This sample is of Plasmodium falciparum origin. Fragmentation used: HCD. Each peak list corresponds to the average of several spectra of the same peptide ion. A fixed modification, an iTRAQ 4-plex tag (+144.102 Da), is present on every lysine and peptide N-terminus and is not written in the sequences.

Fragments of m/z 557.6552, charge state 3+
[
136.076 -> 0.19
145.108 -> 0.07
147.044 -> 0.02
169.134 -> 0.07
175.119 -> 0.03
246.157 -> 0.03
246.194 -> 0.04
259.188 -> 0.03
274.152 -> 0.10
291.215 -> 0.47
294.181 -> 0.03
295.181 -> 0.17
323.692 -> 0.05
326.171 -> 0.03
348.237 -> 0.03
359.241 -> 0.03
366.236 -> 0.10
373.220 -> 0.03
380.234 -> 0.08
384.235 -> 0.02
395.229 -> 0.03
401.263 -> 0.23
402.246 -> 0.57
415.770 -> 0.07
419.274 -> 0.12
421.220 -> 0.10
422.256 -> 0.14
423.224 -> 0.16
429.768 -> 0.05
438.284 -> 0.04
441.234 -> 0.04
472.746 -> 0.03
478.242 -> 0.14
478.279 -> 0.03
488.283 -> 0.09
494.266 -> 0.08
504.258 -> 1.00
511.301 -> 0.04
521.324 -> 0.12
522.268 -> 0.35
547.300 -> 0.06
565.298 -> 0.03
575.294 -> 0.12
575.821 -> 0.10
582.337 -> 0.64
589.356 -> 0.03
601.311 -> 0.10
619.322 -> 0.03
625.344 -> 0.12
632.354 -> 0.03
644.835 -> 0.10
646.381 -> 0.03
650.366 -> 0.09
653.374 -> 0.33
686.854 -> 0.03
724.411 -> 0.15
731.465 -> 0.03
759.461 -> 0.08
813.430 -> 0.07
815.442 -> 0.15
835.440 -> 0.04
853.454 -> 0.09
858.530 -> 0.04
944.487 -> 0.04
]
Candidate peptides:
  GKDGLVYEVMK (prob. 0.99)
PTMs: only the fixed ones
Calculated monoisotopic mass: 1669.9438 Da
Residues whose order the peaks leave open: G1-D3
Explained peaks: 291.215 (y1) | 422.256 (y2) | 521.324 (y3) | 650.366 (y4) | 813.430 (y5) | 589.356 (b3) | 295.181 (b3(2+)) | 646.381 (b4) | 323.692 (b4(2+)) | 759.461 (b5) | 380.234 (b5(2+)) | 858.530 (b6) | 429.768 (b6(2+)) | 511.301 (b7(2+)) | 575.821 (b8(2+)) | 632.354 (y4-H2O) | 731.465 (a5) | 136.076 (immonium Y) | 145.108 (whole tag)